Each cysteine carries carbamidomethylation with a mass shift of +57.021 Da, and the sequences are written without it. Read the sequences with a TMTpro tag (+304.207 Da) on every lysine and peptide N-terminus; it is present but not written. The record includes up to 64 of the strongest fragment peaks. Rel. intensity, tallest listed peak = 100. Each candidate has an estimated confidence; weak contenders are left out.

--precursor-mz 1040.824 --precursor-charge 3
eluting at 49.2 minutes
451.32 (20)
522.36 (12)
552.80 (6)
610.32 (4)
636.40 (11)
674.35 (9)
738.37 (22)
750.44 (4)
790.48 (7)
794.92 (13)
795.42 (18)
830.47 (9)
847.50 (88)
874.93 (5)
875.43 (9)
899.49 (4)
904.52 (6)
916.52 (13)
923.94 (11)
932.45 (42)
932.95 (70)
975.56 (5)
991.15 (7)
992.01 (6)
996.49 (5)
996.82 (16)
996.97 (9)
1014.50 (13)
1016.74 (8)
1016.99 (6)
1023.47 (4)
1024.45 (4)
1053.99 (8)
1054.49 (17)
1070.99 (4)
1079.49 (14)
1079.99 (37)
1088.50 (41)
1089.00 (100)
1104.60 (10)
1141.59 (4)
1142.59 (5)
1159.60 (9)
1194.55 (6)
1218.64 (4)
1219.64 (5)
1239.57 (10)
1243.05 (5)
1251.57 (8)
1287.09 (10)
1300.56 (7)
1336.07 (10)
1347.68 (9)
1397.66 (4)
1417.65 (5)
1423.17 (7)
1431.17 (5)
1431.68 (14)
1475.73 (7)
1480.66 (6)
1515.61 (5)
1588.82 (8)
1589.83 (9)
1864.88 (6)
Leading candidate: RETVNAENEQICDENS(ph)PNNAK (near certain)
PTMs: phosphorylation on S16; Theoretical neutral mass: 3119.4476 Da; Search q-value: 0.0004; Protein match: histone acetyltransferase (PF3D7_0416400, C0H4A7); Position in protein: 228-248; Protein's organism: Plasmodium falciparum; Precursor neutral mass: 3119.450 Da
Explained peaks: b16-H3PO4++ 13C = 1089.00 | y5 = 847.50 | b13++ 13C = 932.95 | b13++ = 932.45 | b16-H3PO4++ = 1088.50 | b10++ = 738.37 | y1 = 451.32 | b11++ 13C = 795.42 | b15++ 13C = 1054.49 | b11++ = 794.92 | y6 = 1014.50 | y6-H3PO4 = 916.52 | y2 = 522.36 | y3 = 636.40 | b13-NH3++ = 923.94 | b7 = 1104.60 | y8-H2O = 1239.57 | b9++ = 674.35 | y8-H3PO4 = 1159.60 | y5-NH3 = 830.47 | b9 = 1347.68 | b11 13C = 1589.83 | b14++ = 996.97 | b12++ 13C = 875.43 | b11 = 1588.82 | b15++ = 1053.99 | b10 = 1475.73 | b4 = 790.48 | b7++ = 552.80 | b5 = 904.52 | b12++ = 874.93 | b6 = 975.56 | y6-H2O = 996.49 | b8 13C = 1219.64 | y10-NH3 = 1515.61 | b8 = 1218.64 | y4 = 750.44

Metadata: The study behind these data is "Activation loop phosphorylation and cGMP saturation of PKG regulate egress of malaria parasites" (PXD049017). Taxon: Plasmodium falciparum 3D7. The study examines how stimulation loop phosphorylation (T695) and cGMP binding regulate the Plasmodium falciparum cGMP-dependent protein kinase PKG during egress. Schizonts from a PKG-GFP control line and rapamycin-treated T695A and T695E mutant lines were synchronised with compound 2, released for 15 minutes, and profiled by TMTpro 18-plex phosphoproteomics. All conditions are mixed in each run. For digestion, trypsin was used. Mass spectrometer: Orbitrap Eclipse. Fragmentation method: CID.